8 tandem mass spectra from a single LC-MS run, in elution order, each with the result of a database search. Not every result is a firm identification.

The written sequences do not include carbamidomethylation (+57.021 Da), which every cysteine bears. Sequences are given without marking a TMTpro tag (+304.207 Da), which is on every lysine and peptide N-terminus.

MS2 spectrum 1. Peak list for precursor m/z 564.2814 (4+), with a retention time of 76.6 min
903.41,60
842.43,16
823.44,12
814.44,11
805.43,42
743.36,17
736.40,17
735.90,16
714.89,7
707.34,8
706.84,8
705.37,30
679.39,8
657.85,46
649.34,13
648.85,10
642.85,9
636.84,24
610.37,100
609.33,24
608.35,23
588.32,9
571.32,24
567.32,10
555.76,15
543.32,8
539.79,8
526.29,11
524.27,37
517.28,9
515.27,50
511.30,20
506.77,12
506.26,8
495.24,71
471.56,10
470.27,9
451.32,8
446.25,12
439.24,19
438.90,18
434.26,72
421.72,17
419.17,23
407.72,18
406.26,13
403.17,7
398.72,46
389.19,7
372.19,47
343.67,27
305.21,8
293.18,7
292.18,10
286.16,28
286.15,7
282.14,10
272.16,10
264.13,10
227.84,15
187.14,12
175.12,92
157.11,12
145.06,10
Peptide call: EHN(+0.98)GVPPS(+79.97)PDRAPPSRR
ID confidence: possible
Explained peaks:
175.12	y1
526.29	y9 2+
706.84	y12 2+
471.56	y12 3+
434.26	b1
571.32	b2
286.16	b2 2+
343.67	b3 2+
743.36	b4
372.19	b4 2+
842.43	b5
421.72	b5 2+
157.11	y1-H2O
517.28	y9-H2O 2+
609.33	y11-H3PO4 2+
657.85	y12-H3PO4 2+
735.90	y14-H3PO4 2+
406.26	a1
543.32	a2
814.44	a5
539.79	prec-H3PO4 4+
264.13	internal-PPS-H2O
282.14	internal-PPS
305.21	intact tag
707.34	y12 2+ isotope
736.40	y14-H3PO4 2+ isotope

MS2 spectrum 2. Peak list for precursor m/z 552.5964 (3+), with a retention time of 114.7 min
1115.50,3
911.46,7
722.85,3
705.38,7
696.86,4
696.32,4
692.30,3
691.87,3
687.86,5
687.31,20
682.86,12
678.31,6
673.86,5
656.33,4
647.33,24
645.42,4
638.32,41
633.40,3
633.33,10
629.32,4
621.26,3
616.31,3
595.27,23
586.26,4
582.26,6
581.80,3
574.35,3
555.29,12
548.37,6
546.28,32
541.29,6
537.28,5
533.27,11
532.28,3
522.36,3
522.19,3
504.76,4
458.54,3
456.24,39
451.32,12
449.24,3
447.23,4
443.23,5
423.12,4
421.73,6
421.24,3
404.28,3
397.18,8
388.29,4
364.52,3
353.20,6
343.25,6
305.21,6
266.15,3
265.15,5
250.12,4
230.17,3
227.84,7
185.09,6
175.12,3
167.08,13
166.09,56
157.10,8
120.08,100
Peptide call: ERDHS(+79.97)PTPSVF
ID confidence: probable
Explained peaks:
166.09	y1
265.15	y2
449.24	y4
705.38	b3
353.20	b3 2+
421.73	b4 2+
696.32	b9 2+
911.46	b5-H3PO4
456.24	b5-H3PO4 2+
504.76	b6-H3PO4 2+
555.29	b7-H3PO4 2+
595.27	b7-H2O 2+
687.31	b9-H2O 2+
696.86	b10-H3PO4 2+
157.10	internal-PS-CO
167.08	internal-PS-H2O
185.09	internal-PS
120.08	imm(F)
305.21	intact tag

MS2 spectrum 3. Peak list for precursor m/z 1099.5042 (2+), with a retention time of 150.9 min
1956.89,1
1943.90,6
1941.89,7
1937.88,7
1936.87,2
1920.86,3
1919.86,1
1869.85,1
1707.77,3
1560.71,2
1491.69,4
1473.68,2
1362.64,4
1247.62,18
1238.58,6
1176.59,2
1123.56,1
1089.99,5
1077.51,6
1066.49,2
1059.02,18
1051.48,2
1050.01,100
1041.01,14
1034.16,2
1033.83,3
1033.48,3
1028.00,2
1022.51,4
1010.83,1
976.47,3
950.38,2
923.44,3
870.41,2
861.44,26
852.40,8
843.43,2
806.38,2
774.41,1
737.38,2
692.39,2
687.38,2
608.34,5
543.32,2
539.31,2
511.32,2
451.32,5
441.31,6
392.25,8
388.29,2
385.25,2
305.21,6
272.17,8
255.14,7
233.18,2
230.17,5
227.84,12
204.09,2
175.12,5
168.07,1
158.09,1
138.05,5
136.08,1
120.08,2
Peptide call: SFS(+79.97)EDAVTDSSGSGTLPR via the M+1 peak
ID confidence: confident
Explained peaks:
175.12	y1
272.17	y2
385.25	y3
543.32	y5
687.38	y7
774.41	y8
861.44	y9
976.47	y10
1077.51	y11
1176.59	y12
1247.62	y13
1362.64	y14
1491.69	y15
392.25	b1
539.31	b2
950.38	b5
158.09	y1-NH3
255.14	y2-NH3
843.43	y9-H2O
1473.68	y15-H2O
1560.71	y16-H3PO4
1707.77	y17-H3PO4
608.34	b3-H3PO4
737.38	b4-H3PO4
852.40	b5-H3PO4
923.44	b6-H3PO4
1022.51	b7-H3PO4
1123.56	b8-H3PO4
1238.58	b9-H3PO4
511.32	a2
1050.01	prec-H3PO4 2+
1089.99	prec-H2O 2+
120.08	imm(F)
305.21	intact tag

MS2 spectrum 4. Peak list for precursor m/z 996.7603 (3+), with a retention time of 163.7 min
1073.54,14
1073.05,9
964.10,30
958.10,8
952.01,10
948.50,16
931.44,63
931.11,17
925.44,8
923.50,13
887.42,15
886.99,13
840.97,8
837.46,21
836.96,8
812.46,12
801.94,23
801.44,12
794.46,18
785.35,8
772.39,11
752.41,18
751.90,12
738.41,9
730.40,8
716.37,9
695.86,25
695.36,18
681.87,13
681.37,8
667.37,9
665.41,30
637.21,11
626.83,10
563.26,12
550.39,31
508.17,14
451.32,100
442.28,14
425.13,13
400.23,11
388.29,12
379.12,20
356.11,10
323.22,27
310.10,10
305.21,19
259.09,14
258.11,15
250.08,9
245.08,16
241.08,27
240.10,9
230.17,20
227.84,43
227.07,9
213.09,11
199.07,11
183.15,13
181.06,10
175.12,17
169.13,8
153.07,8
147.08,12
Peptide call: QFSIQAEDERES(+79.97)T(+79.97)DDESNPLGR via the M+1 peak
ID confidence: possible
Not ruled out: QFS(+79.97)IQAEDERES(+79.97)TDDESNPLGR via the M+1 peak - unlikely
Explained peaks (best match):
175.12	y1
442.28	y4
772.39	y7
887.42	y8
667.37	b3
305.21	intact tag

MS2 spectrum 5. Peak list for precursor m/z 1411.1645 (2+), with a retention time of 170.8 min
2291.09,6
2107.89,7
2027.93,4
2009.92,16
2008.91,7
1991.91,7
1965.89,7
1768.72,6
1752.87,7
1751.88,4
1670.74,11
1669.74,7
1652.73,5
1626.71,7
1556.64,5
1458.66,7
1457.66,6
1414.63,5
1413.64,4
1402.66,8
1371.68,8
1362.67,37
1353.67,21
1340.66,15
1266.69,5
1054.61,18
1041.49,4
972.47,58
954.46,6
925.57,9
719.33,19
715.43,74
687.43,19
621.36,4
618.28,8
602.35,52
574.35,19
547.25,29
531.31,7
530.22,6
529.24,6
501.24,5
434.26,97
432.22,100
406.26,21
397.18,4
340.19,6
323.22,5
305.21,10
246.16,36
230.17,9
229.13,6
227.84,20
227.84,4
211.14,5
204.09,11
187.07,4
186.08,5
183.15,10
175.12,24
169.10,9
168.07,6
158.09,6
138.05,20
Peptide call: EPALPLEPDSGGNT(+79.97)SPGVTAN(+0.98)GEAR
ID confidence: probable
Explained peaks:
175.12	y1
246.16	y2
432.22	y4
547.25	y5
618.28	y6
719.33	y7
972.47	y10
434.26	b1
531.31	b2
602.35	b3
715.43	b4
925.57	b6
1054.61	b7
1266.69	b9
158.09	y1-NH3
229.13	y2-NH3
529.24	y5-H2O
530.22	y5-NH3
954.46	y10-H2O
1041.49	y11-H2O
1457.66	y16-H3PO4
1669.74	y18-H3PO4
2008.91	y21-H3PO4
1751.88	b15-H3PO4
406.26	a1
574.35	a3
687.43	a4
1402.66	prec-NH3 2+
169.10	internal-PA
183.15	internal-LP-CO
187.07	internal-AN(+0.98)
211.14	internal-LP
340.19	internal-PLE
621.36	internal-PALPLE
305.21	intact tag
1458.66	y16-H3PO4 isotope
1670.74	y18-H3PO4 isotope
1752.87	b15-H3PO4 isotope
2009.92	y21-H3PO4 isotope

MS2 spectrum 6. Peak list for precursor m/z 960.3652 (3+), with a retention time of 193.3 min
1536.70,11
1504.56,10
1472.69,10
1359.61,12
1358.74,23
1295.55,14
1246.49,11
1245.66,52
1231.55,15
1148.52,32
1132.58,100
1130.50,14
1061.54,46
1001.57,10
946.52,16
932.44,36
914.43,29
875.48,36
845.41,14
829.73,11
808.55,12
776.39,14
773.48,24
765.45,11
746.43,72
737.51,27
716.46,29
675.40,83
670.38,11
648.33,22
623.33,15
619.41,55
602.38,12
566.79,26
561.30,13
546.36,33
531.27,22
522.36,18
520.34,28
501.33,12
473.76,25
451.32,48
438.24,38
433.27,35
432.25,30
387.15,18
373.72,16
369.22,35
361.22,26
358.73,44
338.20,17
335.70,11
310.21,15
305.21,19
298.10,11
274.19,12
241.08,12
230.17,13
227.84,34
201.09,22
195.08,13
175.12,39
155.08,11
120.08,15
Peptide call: unidentified

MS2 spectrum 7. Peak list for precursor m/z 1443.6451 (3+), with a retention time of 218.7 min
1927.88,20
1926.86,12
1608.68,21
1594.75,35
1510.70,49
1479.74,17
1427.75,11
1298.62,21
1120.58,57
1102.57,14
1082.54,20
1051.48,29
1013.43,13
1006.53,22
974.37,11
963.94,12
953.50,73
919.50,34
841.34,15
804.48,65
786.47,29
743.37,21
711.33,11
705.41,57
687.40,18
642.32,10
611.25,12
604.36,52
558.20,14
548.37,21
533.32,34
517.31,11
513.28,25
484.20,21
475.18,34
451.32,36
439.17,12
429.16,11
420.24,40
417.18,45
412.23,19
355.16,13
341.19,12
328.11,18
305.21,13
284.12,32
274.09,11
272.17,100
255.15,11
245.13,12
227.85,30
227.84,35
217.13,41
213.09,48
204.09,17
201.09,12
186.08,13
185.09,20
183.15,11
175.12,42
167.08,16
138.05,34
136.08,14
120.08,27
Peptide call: DLATVN(+0.98)SNPFDDPDAAELNPFGDPDSEEPITETAS(+79.97)PR
ID confidence: probable
Explained peaks:
175.12	y1
272.17	y2
439.17	y3
611.25	y5
841.34	y7
1051.48	y9
1608.68	y14
420.24	b1
533.32	b2
604.36	b3
705.41	b4
804.48	b5
919.50	b6
1006.53	b7
1120.58	b8
1479.74	b11
1594.75	b12
255.15	y2-NH3
341.19	y3-H3PO4
412.23	y4-H3PO4
513.28	y5-H3PO4
642.32	y6-H3PO4
743.37	y7-H3PO4
953.50	y9-H3PO4
1082.54	y10-H3PO4
1298.62	y12-H3PO4
1510.70	y14-H3PO4
1926.86	y18-H3PO4
963.94	y18-H3PO4 2+
687.40	b4-H2O
786.47	b5-H2O
1102.57	b8-H2O
185.09	internal-DP-CO
201.09	internal-AE
213.09	internal-DP
217.13	internal-PF-CO
245.13	internal-PF
284.12	internal-PDA
328.11	internal-DDP
355.16	internal-PDAA
417.18	internal-PFGD
429.16	internal-PDSE
475.18	internal-PFDD
484.20	internal-PDAAE
558.20	internal-PDSEE
120.08	imm(F)
305.21	intact tag
1927.88	y18-H3PO4 isotope

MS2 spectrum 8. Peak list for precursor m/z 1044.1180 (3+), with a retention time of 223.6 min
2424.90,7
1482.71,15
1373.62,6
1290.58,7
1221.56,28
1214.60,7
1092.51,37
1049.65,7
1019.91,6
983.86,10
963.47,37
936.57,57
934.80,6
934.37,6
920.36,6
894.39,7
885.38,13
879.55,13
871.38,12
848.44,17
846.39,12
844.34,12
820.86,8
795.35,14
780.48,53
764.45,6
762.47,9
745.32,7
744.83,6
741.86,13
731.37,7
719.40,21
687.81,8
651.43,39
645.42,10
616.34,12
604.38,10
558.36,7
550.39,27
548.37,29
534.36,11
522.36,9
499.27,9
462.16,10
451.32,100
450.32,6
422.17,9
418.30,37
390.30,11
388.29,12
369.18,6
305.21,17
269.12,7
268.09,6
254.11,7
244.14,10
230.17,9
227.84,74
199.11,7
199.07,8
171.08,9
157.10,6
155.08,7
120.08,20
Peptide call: IWDEDEES(+79.97)TDT(+79.97)S(+79.97)EIGVETVK
ID confidence: possible
Not ruled out: IWDEDEES(+79.97)T(+79.97)DTS(+79.97)EIGVETVK - unlikely; IWDEDEEST(+79.97)DT(+79.97)S(+79.97)EIGVETVK - unlikely; IWDEDEES(+79.97)T(+79.97)DT(+79.97)SEIGVETVK - unlikely
Explained peaks (best match):
451.32	y1
550.39	y2
651.43	y3
780.48	y4
879.55	y5
936.57	y6
1049.65	y7
1019.91	y14 2+
418.30	b1
604.38	b2
719.40	b3
848.44	b4
963.47	b5
1092.51	b6
1221.56	b7
762.47	y4-H2O
1290.58	b8-H3PO4
390.30	a1
157.10	internal-GV
305.21	intact tag

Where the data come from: Sample from Homo sapiens. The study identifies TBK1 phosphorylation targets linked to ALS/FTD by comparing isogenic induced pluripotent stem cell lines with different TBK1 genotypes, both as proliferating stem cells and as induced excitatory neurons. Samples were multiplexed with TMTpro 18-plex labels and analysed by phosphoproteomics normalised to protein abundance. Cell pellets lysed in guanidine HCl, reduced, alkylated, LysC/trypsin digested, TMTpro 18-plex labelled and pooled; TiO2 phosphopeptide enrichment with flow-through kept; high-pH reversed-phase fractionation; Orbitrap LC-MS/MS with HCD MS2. The sample: method: TMTpro 18-plex, Orbitrap HCD MS2. Proteins were cut into peptides with trypsin. Which fragmentation method? HCD.